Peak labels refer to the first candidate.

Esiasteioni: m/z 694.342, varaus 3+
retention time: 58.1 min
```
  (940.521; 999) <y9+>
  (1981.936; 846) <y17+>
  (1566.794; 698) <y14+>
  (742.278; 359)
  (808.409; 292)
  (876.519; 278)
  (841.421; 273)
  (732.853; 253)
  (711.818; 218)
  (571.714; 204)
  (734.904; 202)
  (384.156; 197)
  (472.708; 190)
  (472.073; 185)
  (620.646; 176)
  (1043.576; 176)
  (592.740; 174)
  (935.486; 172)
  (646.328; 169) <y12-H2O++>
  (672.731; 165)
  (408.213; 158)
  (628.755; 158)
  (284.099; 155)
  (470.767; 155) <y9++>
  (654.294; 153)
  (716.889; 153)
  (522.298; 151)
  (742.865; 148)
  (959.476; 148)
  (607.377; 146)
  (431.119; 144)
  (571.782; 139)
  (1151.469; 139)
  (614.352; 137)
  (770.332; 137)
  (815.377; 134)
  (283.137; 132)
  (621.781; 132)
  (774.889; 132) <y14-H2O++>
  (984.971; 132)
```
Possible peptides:
- VDWNAWMHTPGM(ox)APVKPK - 60%
Neutral mass: 2080.004 Da

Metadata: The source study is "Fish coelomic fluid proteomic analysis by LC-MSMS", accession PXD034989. The protein sample was treated with trypsin for digestion. The peptides were measured on timsTOF Pro.